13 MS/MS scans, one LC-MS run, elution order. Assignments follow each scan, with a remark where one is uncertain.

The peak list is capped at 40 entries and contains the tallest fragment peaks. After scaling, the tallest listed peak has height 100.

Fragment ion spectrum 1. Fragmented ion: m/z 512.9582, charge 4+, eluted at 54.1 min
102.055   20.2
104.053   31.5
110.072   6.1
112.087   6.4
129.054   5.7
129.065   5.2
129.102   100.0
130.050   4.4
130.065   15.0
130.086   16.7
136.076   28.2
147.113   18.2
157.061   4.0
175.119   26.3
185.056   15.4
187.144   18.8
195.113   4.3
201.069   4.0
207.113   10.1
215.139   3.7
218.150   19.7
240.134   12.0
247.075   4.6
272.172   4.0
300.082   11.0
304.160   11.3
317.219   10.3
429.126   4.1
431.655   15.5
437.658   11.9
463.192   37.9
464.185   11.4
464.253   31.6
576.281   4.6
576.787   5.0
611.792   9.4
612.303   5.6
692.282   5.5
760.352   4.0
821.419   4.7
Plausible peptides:
* MDS(ph)DEDEKEGEEEKVAK with an M+1 precursor: 90%
Modifications: phosphorylation on S3
Molecular formula: C78H127N20O40PS
Bond coverage: 5 of 16
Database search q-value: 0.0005
Species: Homo sapiens
Annotation:
102.055   20.2 <imm. E>
104.053   31.5 <imm. M>
110.072   6.1 <?>
112.087   6.4 <?>
129.054   5.7 <?>
129.065   5.2 <?>
129.102   100.0 <y1-H2O>
130.050   4.4 <?>
130.065   15.0 <?>
130.086   16.7 <y1-NH3>
136.076   28.2 <?>
147.113   18.2 <y1>
157.061   4.0 <?>
175.119   26.3 <?>
185.056   15.4 <?>
187.144   18.8 <?>
195.113   4.3 <?>
201.069   4.0 <?>
207.113   10.1 <?>
215.139   3.7 <?>
218.150   19.7 <y2>
240.134   12.0 <?>
247.075   4.6 <b2>
272.172   4.0 <?>
300.082   11.0 <?>
304.160   11.3 <?>
317.219   10.3 <y3>
429.126   4.1 <?>
431.655   15.5 <?>
437.658   11.9 <?>
463.192   37.9 <?>
464.185   11.4 <?>
464.253   31.6 <?>
576.281   4.6 <?>
576.787   5.0 <?>
611.792   9.4 <?>
612.303   5.6 <?>
692.282   5.5 <?>
760.352   4.0 <y13(2+)>
821.419   4.7 <?>

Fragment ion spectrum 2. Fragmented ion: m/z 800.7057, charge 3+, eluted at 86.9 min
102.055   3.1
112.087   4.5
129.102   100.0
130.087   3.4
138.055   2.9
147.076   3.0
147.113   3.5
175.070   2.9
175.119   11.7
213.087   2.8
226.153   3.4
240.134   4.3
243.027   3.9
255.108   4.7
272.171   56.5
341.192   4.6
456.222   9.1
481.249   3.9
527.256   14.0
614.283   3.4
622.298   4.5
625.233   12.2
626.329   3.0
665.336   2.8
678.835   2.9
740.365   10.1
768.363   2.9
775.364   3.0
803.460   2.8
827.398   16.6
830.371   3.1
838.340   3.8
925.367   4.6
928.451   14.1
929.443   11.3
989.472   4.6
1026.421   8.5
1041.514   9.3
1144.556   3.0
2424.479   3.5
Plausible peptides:
* SSKKGTEN(deam)GVNGTLTSNVADS(ph)PR: 80%
* SSKKGTENGVN(deam)GTLTSNVADS(ph)PR: 10%
Species: Homo sapiens
Annotation (first sequence):
102.055   3.1 <imm. E>
112.087   4.5 <imm. R-NH3>
129.102   100.0 <?>
130.087   3.4 <?>
138.055   2.9 <?>
147.076   3.0 <a2>
147.113   3.5 <?>
175.070   2.9 <b2>
175.119   11.7 <y1>
213.087   2.8 <?>
226.153   3.4 <?>
240.134   4.3 <?>
243.027   3.9 <?>
255.108   4.7 <?>
272.171   56.5 <y2>
341.192   4.6 <y3-H3PO4>
456.222   9.1 <y4-H3PO4>
481.249   3.9 <?>
527.256   14.0 <y5-H3PO4>
614.283   3.4 <?>
622.298   4.5 <b13-H2O(2+)>
625.233   12.2 <y5>
626.329   3.0 <y6-H3PO4>
665.336   2.8 <?>
678.835   2.9 <b14-H2O(2+)>
740.365   10.1 <y7-H3PO4>
768.363   2.9 <?>
775.364   3.0 <?>
803.460   2.8 <?>
827.398   16.6 <y8-H3PO4>
830.371   3.1 <?>
838.340   3.8 <y7>
925.367   4.6 <y8>
928.451   14.1 <y9-H3PO4>
929.443   11.3 <?>
989.472   4.6 <b10>
1026.421   8.5 <y9>
1041.514   9.3 <y10-H3PO4>
1144.556   3.0 <?>
2424.479   3.5 <?>

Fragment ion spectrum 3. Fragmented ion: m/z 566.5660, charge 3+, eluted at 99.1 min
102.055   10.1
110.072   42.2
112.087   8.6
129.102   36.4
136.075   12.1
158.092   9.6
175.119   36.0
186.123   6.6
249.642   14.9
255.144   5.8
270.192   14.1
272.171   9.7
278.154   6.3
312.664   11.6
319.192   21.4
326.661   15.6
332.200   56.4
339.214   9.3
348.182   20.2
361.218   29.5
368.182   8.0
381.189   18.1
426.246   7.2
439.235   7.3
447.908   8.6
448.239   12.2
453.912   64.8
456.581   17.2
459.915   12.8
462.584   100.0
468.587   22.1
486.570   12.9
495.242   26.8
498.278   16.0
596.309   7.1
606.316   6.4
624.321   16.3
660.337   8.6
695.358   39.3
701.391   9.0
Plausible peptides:
* RLS(ph)ST(ph)SLAS(ph)GHSVR: 40%
* RLSS(ph)T(ph)SLAS(ph)GHSVR: 20%
* RLS(ph)STS(ph)LAS(ph)GHSVR: 10%
* RLS(ph)S(ph)TSLAS(ph)GHSVR: 5%
Too few site-determining ions to place the modification firmly.
Annotation (first sequence):
102.055   10.1 <?>
110.072   42.2 <imm. H>
112.087   8.6 <imm. R-NH3>
129.102   36.4 <?>
136.075   12.1 <?>
158.092   9.6 <y1-NH3>
175.119   36.0 <y1>
186.123   6.6 <?>
249.642   14.9 <y4(2+)>
255.144   5.8 <?>
270.192   14.1 <b2>
272.171   9.7 <?>
278.154   6.3 <y5(2+)>
312.664   11.6 <y6-H3PO4(2+)>
319.192   21.4 <?>
326.661   15.6 <?>
332.200   56.4 <?>
339.214   9.3 <b3-H3PO4>
348.182   20.2 <y7-H3PO4(2+)>
361.218   29.5 <y3>
368.182   8.0 <?>
381.189   18.1 <int(GHSV)>
426.246   7.2 <b4-H3PO4>
439.235   7.3 <?>
447.908   8.6 <?>
448.239   12.2 <y9-H3PO4(2+)>
453.912   64.8 <?>
456.581   17.2 <?>
459.915   12.8 <?>
462.584   100.0 <?>
468.587   22.1 <?>
486.570   12.9 <?>
495.242   26.8 <?>
498.278   16.0 <y4>
596.309   7.1 <?>
606.316   6.4 <?>
624.321   16.3 <y6-H3PO4>
660.337   8.6 <?>
695.358   39.3 <y7-H3PO4>
701.391   9.0 <?>

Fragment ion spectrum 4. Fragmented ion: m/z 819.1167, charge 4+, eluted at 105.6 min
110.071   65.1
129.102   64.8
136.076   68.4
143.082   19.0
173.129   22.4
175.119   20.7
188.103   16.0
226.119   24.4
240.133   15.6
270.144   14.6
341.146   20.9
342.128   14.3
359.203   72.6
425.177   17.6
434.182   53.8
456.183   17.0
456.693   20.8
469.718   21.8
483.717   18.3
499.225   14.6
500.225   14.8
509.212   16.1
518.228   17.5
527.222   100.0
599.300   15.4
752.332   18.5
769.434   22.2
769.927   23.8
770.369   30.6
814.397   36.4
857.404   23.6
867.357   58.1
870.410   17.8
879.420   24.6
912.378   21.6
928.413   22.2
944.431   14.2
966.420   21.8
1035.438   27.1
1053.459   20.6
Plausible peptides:
* SGSSHAPQDVSLSYPQHHVGNSSPTSTS(ph)PSR with an M+2 precursor: 60%
* SGSSHAPQDVSLSYPQHHVGNSSPTS(ph)TSPSR with an M+2 precursor: 15%
* SGSSHAPQDVSLSYPQHHVGNSSPTST(ph)SPSR with an M+2 precursor: 5%
* SGSSHAPQDVSLSYPQHHVGNSSPT(ph)STSPSR with an M+2 precursor: 5%
Too few site-determining ions to place the modification firmly.
Species: Homo sapiens
Annotation (first sequence):
110.071   65.1 <imm. H>
129.102   64.8 <?>
136.076   68.4 <imm. Y>
143.082   19.0 <?>
173.129   22.4 <?>
175.119   20.7 <y1>
188.103   16.0 <?>
226.119   24.4 <int(PQ)>
240.133   15.6 <?>
270.144   14.6 <?>
341.146   20.9 <int(PQD)>
342.128   14.3 <?>
359.203   72.6 <y3>
425.177   17.6 <b9-H2O(2+)>
434.182   53.8 <b9(2+)>
456.183   17.0 <b5>
456.693   20.8 <y8(2+)>
469.718   21.8 <?>
483.717   18.3 <b10(2+)>
499.225   14.6 <a6>
500.225   14.8 <a6 isotope>
509.212   16.1 <b6-H2O>
518.228   17.5 <b11-H2O(2+)>
527.222   100.0 <b6>
599.300   15.4 <int(PQHHV)>
752.332   18.5 <b8>
769.434   22.2 <?>
769.927   23.8 <?>
770.369   30.6 <?>
814.397   36.4 <y8-H3PO4>
857.404   23.6 <?>
867.357   58.1 <b9>
870.410   17.8 <?>
879.420   24.6 <y17-H3PO4(2+)>
912.378   21.6 <y8>
928.413   22.2 <y17(2+)>
944.431   14.2 <?>
966.420   21.8 <b10>
1035.438   27.1 <b11-H2O>
1053.459   20.6 <b11>

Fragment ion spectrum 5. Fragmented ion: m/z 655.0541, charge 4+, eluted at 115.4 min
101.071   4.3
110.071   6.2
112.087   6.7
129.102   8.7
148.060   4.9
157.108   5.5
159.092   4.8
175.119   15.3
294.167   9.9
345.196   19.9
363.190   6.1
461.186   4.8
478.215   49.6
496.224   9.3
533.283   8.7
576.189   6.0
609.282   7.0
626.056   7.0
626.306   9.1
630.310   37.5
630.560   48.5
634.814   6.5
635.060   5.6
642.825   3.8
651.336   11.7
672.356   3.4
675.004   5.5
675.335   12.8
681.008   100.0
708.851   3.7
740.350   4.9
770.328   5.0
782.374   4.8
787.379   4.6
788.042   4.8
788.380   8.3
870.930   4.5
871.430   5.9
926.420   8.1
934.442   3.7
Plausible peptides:
* RHS(ph)DPWGRQDQQQLDRPFNR with an M+1 precursor: 90%
Modifications: phosphorylation on S3
Molecular formula: C107H163N40O36P
Bond coverage: 7 of 19
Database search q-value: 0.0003
Species: Homo sapiens
Annotation:
101.071   4.3 <imm. Q>
110.071   6.2 <imm. H>
112.087   6.7 <imm. R-NH3>
129.102   8.7 <?>
148.060   4.9 <?>
157.108   5.5 <y1-H2O>
159.092   4.8 <imm. W>
175.119   15.3 <y1>
294.167   9.9 <b2>
345.196   19.9 <y5(2+)>
363.190   6.1 <b3-H3PO4>
461.186   4.8 <?>
478.215   49.6 <b4-H3PO4>
496.224   9.3 <?>
533.283   8.7 <y4>
576.189   6.0 <b4>
609.282   7.0 <b10-H3PO4(2+)>
626.056   7.0 <?>
626.306   9.1 <?>
630.310   37.5 <precursor-H3PO4(4+)>
630.560   48.5 <precursor-H3PO4(4+) isotope>
634.814   6.5 <?>
635.060   5.6 <?>
642.825   3.8 <y10-NH3(2+)>
651.336   11.7 <y10(2+)>
672.356   3.4 <y5-NH3>
675.004   5.5 <?>
675.335   12.8 <?>
681.008   100.0 <y16(3+)>
708.851   3.7 <y11(2+)>
740.350   4.9 <int(PWGRQD)>
770.328   5.0 <?>
782.374   4.8 <?>
787.379   4.6 <y6-NH3>
788.042   4.8 <?>
788.380   8.3 <y6-NH3 isotope>
870.930   4.5 <y14-NH3(2+)>
871.430   5.9 <y14-NH3(2+) isotope>
926.420   8.1 <?>
934.442   3.7 <?>

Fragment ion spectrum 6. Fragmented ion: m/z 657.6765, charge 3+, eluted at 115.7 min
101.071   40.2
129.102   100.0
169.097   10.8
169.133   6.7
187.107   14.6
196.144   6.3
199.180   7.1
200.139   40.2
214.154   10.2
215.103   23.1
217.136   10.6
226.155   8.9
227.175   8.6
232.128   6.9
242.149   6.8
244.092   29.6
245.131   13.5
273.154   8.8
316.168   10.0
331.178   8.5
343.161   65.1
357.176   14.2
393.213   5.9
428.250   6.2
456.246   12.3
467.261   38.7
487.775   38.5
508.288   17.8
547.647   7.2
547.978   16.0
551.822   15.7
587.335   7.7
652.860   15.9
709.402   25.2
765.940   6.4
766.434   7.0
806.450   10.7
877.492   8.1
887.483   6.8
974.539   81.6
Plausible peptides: no reliable match

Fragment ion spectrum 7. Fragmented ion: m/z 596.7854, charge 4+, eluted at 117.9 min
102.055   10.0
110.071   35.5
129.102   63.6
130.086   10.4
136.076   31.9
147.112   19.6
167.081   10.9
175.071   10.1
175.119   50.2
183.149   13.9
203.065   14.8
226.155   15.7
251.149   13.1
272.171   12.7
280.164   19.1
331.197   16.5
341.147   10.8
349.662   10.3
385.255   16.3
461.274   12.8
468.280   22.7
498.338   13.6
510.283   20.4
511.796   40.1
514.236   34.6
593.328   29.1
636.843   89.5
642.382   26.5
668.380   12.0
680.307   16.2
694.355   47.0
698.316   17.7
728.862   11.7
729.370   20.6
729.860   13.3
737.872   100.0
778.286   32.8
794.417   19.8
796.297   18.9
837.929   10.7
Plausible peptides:
* NSRSS(ph)PSLSDSYSHLSGRPIR with an M+1 precursor: 60%
* NSRS(ph)SPSLSDSYSHLSGRPIR with an M+1 precursor: 20%
* NS(ph)RSSPSLSDSYSHLSGRPIR with an M+1 precursor: 15%
Too few site-determining ions to place the modification firmly.
Species: Homo sapiens
Annotation (first sequence):
102.055   10.0 <?>
110.071   35.5 <imm. H>
129.102   63.6 <?>
130.086   10.4 <?>
136.076   31.9 <imm. Y>
147.112   19.6 <?>
167.081   10.9 <?>
175.071   10.1 <int(SD-CO)>
175.119   50.2 <y1>
183.149   13.9 <?>
203.065   14.8 <int(SD)>
226.155   15.7 <?>
251.149   13.1 <int(HL)>
272.171   12.7 <?>
280.164   19.1 <?>
331.197   16.5 <?>
341.147   10.8 <?>
349.662   10.3 <b7-H3PO4(2+)>
385.255   16.3 <y3>
461.274   12.8 <?>
468.280   22.7 <y8(2+)>
498.338   13.6 <?>
510.283   20.4 <?>
511.796   40.1 <y9(2+)>
514.236   34.6 <b5-H3PO4>
593.328   29.1 <y10(2+)>
636.843   89.5 <y11(2+)>
642.382   26.5 <?>
668.380   12.0 <y6-NH3>
680.307   16.2 <?>
694.355   47.0 <y12(2+)>
698.316   17.7 <b7-H3PO4>
728.862   11.7 <y13-H2O(2+)>
729.370   20.6 <y13-H2O(2+) isotope>
729.860   13.3 <?>
737.872   100.0 <y13(2+)>
778.286   32.8 <b7-H2O>
794.417   19.8 <y14(2+)>
796.297   18.9 <b7>
837.929   10.7 <y15(2+)>

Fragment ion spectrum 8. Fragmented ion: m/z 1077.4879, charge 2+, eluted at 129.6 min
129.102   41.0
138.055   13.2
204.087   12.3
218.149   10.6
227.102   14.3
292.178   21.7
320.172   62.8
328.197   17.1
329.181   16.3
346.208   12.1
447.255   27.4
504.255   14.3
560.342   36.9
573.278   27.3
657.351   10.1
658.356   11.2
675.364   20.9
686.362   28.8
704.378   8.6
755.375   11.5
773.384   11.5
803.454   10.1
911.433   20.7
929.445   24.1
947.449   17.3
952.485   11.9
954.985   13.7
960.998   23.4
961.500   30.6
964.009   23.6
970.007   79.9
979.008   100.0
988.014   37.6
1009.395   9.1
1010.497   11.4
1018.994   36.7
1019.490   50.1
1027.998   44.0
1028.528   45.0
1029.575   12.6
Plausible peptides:
* RYPSSIS(ph)S(ph)SPQKDLTQAK with an M+1 precursor: 30%
* RYPSS(ph)ISS(ph)SPQKDLTQAK with an M+1 precursor: 15%
* RYPSS(ph)ISSS(ph)PQKDLTQAK with an M+1 precursor: 15%
* RYPSSIS(ph)SS(ph)PQKDLTQAK with an M+1 precursor: 15%
Too few site-determining ions to place the modification firmly.
Annotation (first sequence):
129.102   41.0 <y1-H2O>
138.055   13.2 <?>
204.087   12.3 <?>
218.149   10.6 <y2>
227.102   14.3 <?>
292.178   21.7 <a2>
320.172   62.8 <b2>
328.197   17.1 <y3-H2O>
329.181   16.3 <y3-NH3>
346.208   12.1 <y3>
447.255   27.4 <y4>
504.255   14.3 <b4>
560.342   36.9 <y5>
573.278   27.3 <b5-H2O>
657.351   10.1 <y6-H2O>
658.356   11.2 <y6-H2O isotope>
675.364   20.9 <y6>
686.362   28.8 <b6-H2O>
704.378   8.6 <b6>
755.375   11.5 <?>
773.384   11.5 <b7-H3PO4>
803.454   10.1 <y7>
911.433   20.7 <?>
929.445   24.1 <?>
947.449   17.3 <?>
952.485   11.9 <?>
954.985   13.7 <?>
960.998   23.4 <?>
961.500   30.6 <?>
964.009   23.6 <?>
970.007   79.9 <?>
979.008   100.0 <?>
988.014   37.6 <?>
1009.395   9.1 <?>
1010.497   11.4 <?>
1018.994   36.7 <?>
1019.490   50.1 <?>
1027.998   44.0 <precursor-H3PO4(2+)>
1028.528   45.0 <?>
1029.575   12.6 <?>

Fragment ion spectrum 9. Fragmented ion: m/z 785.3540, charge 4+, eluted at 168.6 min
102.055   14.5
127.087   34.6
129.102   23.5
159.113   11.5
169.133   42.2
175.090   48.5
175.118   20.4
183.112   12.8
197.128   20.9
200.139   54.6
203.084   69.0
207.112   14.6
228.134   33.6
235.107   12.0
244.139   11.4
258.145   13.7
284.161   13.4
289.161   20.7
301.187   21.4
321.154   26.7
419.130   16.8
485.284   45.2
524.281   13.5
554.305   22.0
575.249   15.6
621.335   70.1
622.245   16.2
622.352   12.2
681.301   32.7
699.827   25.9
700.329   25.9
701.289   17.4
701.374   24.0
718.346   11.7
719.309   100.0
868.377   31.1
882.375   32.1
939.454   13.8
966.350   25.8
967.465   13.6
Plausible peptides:
* SRPS(ph)EAEEVPVSFDQPPEGSHLPC(cam)YNK with an M+2 precursor: 55%
Annotation:
102.055   14.5 <imm. E>
127.087   34.6 <?>
129.102   23.5 <y1-H2O>
159.113   11.5 <?>
169.133   42.2 <?>
175.090   48.5 <?>
175.118   20.4 <?>
183.112   12.8 <?>
197.128   20.9 <?>
200.139   54.6 <?>
203.084   69.0 <?>
207.112   14.6 <?>
228.134   33.6 <?>
235.107   12.0 <?>
244.139   11.4 <b2>
258.145   13.7 <?>
284.161   13.4 <?>
289.161   20.7 <?>
301.187   21.4 <?>
321.154   26.7 <?>
419.130   16.8 <?>
485.284   45.2 <?>
524.281   13.5 <?>
554.305   22.0 <?>
575.249   15.6 <?>
621.335   70.1 <?>
622.245   16.2 <?>
622.352   12.2 <?>
681.301   32.7 <y5>
699.827   25.9 <y12(2+)>
700.329   25.9 <y12(2+) isotope>
701.289   17.4 <?>
701.374   24.0 <?>
718.346   11.7 <?>
719.309   100.0 <?>
868.377   31.1 <b8-H3PO4>
882.375   32.1 <?>
939.454   13.8 <?>
966.350   25.8 <b8>
967.465   13.6 <b9-H3PO4>

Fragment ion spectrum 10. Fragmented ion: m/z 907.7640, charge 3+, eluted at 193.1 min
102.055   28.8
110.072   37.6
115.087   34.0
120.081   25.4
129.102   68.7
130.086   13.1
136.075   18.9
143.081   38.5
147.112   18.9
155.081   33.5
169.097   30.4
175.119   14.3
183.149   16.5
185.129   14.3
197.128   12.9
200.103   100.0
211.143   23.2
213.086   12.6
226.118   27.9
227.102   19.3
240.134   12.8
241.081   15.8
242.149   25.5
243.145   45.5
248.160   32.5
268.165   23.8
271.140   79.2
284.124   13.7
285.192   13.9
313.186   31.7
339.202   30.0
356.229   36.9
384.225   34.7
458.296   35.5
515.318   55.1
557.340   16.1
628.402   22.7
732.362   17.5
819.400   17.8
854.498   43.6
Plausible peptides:
* AAGALLTEGEAC(cam)HMSLSS(ph)PELGPLTK with an M+1 precursor: 50%
* AAGALLTEGEAC(cam)HMSLS(ph)SPELGPLTK with an M+1 precursor: 25%
* AAGALLTEGEAC(cam)HMS(ph)LSSPELGPLTK with an M+1 precursor: 15%
Too few site-determining ions to place the modification firmly.
Species: Homo sapiens
Annotation (first sequence):
102.055   28.8 <imm. E>
110.072   37.6 <imm. H>
115.087   34.0 <a2>
120.081   25.4 <?>
129.102   68.7 <y1-H2O>
130.086   13.1 <y1-NH3>
136.075   18.9 <?>
143.081   38.5 <b2>
147.112   18.9 <y1>
155.081   33.5 <int(GP)>
169.097   30.4 <?>
175.119   14.3 <?>
183.149   16.5 <int(PL-CO)>
185.129   14.3 <int(AL)>
197.128   12.9 <?>
200.103   100.0 <b3>
211.143   23.2 <int(PL)>
213.086   12.6 <?>
226.118   27.9 <?>
227.102   19.3 <int(PE)>
240.134   12.8 <?>
241.081   15.8 <?>
242.149   25.5 <int(GAL)>
243.145   45.5 <a4>
248.160   32.5 <y2>
268.165   23.8 <int(LGP)>
271.140   79.2 <b4>
284.124   13.7 <?>
285.192   13.9 <?>
313.186   31.7 <int(AGAL)>
339.202   30.0 <?>
356.229   36.9 <a5>
384.225   34.7 <b5>
458.296   35.5 <y4>
515.318   55.1 <y5>
557.340   16.1 <?>
628.402   22.7 <y6>
732.362   17.5 <?>
819.400   17.8 <?>
854.498   43.6 <y8>

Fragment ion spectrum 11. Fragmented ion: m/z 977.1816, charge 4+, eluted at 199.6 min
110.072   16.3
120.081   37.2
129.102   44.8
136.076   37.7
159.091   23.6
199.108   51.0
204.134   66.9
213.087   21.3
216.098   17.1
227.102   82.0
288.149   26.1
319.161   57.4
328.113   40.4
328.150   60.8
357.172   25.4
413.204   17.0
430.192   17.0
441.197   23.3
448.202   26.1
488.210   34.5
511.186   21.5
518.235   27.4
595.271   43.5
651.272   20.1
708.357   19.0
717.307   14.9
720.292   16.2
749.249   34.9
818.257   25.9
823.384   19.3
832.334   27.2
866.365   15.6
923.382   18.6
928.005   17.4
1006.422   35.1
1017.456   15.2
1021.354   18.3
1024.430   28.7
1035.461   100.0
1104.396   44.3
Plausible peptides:
* RMS(ph)MYSQGTPETPTFKDHSFFSNLPDDIFEN(deam)GK with an M+1 precursor: 90%
Modifications: phosphorylation on S3 and deamidation on N31
Molecular formula: C169H247N42O59PS2
Bond coverage: 10 of 32
Species: Homo sapiens
Annotation:
110.072   16.3 <imm. H>
120.081   37.2 <imm. F>
129.102   44.8 <y1-H2O>
136.076   37.7 <imm. Y>
159.091   23.6 <?>
199.108   51.0 <int(TP)>
204.134   66.9 <y2>
213.087   21.3 <int(PD)>
216.098   17.1 <int(SQ)>
227.102   82.0 <int(PE)>
288.149   26.1 <b2>
319.161   57.4 <y3>
328.113   40.4 <int(PDD)>
328.150   60.8 <int(TPE)>
357.172   25.4 <b3-H3PO4>
413.204   17.0 <?>
430.192   17.0 <y4-H2O>
441.197   23.3 <int(LPDD)>
448.202   26.1 <y4>
488.210   34.5 <b4-H3PO4>
511.186   21.5 <b8(2+)>
518.235   27.4 <y9(2+)>
595.271   43.5 <y5>
651.272   20.1 <b5-H3PO4>
708.357   19.0 <y6>
717.307   14.9 <int(PDDIFE)>
720.292   16.2 <?>
749.249   34.9 <b5>
818.257   25.9 <?>
823.384   19.3 <y7>
832.334   27.2 <?>
866.365   15.6 <b7-H3PO4>
923.382   18.6 <b8-H3PO4>
928.005   17.4 <?>
1006.422   35.1 <?>
1017.456   15.2 <y9-H2O>
1021.354   18.3 <b8>
1024.430   28.7 <b9-H3PO4>
1035.461   100.0 <y9>
1104.396   44.3 <b9-H2O>

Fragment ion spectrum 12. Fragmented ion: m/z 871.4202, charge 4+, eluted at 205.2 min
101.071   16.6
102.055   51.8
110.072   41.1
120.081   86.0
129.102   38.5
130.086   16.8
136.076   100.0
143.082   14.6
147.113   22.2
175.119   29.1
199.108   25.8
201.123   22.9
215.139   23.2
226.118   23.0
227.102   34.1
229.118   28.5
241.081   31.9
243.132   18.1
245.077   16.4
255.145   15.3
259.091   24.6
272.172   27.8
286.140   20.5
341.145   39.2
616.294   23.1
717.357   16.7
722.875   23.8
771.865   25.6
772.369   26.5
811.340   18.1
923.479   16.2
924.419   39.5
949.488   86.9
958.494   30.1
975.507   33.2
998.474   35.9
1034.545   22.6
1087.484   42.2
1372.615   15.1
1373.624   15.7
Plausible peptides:
* FEAHPNDLYVEGLPENIPFRS(ph)PSWYGIPR with an M+2 precursor: 85%
Modifications: phosphorylation on S21
Molecular formula: C159H227N40O47P
Bond coverage: 9 of 28
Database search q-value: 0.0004
Species: Homo sapiens
Annotation:
101.071   16.6 <?>
102.055   51.8 <imm. E>
110.072   41.1 <imm. H>
120.081   86.0 <imm. F>
129.102   38.5 <?>
130.086   16.8 <?>
136.076   100.0 <imm. Y>
143.082   14.6 <?>
147.113   22.2 <?>
175.119   29.1 <y1>
199.108   25.8 <int(PE-CO)>
201.123   22.9 <int(DL-CO)>
215.139   23.2 <?>
226.118   23.0 <?>
227.102   34.1 <int(PE)>
229.118   28.5 <int(DL)>
241.081   31.9 <?>
243.132   18.1 <?>
245.077   16.4 <?>
255.145   15.3 <y2-NH3>
259.091   24.6 <?>
272.172   27.8 <y2>
286.140   20.5 <int(VEG)>
341.145   39.2 <int(PEN)>
616.294   23.1 <?>
717.357   16.7 <?>
722.875   23.8 <y12-H3PO4(2+)>
771.865   25.6 <y12(2+)>
772.369   26.5 <y12(2+) isotope>
811.340   18.1 <b7>
923.479   16.2 <?>
924.419   39.5 <b8>
949.488   86.9 <y16-H3PO4(2+)>
958.494   30.1 <?>
975.507   33.2 <y8>
998.474   35.9 <y16(2+)>
1034.545   22.6 <y18-H3PO4(2+)>
1087.484   42.2 <b9>
1372.615   15.1 <b12>
1373.624   15.7 <b12 isotope>

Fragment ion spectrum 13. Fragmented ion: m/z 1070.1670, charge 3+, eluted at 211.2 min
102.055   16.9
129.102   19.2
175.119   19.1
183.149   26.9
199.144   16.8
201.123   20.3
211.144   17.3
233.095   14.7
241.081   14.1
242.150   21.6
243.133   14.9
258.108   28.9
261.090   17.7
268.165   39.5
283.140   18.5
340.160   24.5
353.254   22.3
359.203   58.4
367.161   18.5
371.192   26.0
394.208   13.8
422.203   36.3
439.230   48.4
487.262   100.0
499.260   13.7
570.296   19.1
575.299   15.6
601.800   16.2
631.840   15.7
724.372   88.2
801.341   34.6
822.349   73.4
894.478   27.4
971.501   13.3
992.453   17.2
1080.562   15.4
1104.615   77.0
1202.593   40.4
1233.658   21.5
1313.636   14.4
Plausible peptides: none found

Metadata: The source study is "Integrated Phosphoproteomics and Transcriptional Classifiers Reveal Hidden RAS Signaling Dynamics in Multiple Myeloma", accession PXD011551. The specimen is from Homo sapiens. Sample details: health: multiple myeloma; strain: AMO-1; extract: phosphopeptide enrichment (Fe3+-IMAC). Protease: trypsin. Instrument: Q Exactive Plus, HCD.